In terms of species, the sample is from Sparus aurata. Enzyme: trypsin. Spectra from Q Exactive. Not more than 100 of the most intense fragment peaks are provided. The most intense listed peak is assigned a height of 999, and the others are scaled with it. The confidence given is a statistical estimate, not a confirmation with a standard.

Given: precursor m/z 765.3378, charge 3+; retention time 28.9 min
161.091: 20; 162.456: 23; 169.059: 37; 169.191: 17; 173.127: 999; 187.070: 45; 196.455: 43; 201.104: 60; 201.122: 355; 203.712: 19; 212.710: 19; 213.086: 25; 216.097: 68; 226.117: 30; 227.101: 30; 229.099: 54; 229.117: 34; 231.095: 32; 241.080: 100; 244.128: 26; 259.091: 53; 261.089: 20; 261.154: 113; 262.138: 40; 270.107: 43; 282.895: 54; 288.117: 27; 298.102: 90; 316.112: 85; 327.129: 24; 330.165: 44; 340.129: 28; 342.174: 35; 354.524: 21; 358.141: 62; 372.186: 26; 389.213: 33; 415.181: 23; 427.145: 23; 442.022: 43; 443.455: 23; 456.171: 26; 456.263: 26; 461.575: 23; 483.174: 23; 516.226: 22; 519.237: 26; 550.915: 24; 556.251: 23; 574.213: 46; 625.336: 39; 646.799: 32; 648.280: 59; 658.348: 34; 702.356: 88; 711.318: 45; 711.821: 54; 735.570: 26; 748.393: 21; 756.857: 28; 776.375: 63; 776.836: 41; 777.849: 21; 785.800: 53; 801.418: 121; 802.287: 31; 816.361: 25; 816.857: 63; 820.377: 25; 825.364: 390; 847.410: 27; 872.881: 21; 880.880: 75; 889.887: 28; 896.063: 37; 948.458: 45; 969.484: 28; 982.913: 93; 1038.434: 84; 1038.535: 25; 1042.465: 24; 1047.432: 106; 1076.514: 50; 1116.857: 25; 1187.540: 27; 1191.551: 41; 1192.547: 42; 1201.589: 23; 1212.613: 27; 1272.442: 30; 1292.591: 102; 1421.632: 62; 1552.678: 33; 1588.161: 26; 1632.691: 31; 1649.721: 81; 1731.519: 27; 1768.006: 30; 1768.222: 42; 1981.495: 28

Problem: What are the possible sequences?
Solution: TVEGEEPMETDQTAKEEENK
ID confidence: firm, 99%

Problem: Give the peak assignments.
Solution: 173.127 a2 | 825.364 y14(2+) | 201.122 b2 | 261.154 y2 | 1047.432 y18(2+) | 1292.591 y11 | 241.080 int EE-H2O | 982.913 y17(2+) | 298.102 int EGE-H2O | 316.112 int EGE | 1038.434 y18-H2O(2+) | 1649.721 y14 | 880.880 y15-H2O(2+) | 776.375 y6 | 816.857 y14-NH3(2+) | 1421.632 y12 | 358.141 int EPM | 201.104 int PM-CO | 648.280 y5 | 711.821 y12(2+) iso1 | 229.099 int PM | 259.091 int EE | 1076.514 y9 | 574.213 int PMETD | 948.458 y8 | 187.070 int EG | 711.318 y12(2+) | 330.165 b3 | 1192.547 y10 iso1 | 1191.551 y10 | 776.836 y13(2+) | 169.059 int EG-H2O | 229.117 int VE | 1552.678 y13 | 646.799 y11(2+) | 231.095 int ET | 1632.691 y14-NH3 | 227.101 int EP | 889.887 y15(2+) | 340.129 int EPM-H2O | 847.410 y7 | 519.237 y4 | 244.128 y2-NH3 | 372.186 y3-H2O | 816.361 y14-H2O(2+) | 213.086 int ET-H2O | 415.181 int VEGE | 516.226 b5 | 261.089 int ME
Probably co-isolated: TSEGSVNMVHVNQK, charge 2, m/z 765.37; its peaks: 389.213 y3 | 625.336 y5 | 969.484 y8 | 1212.613 y11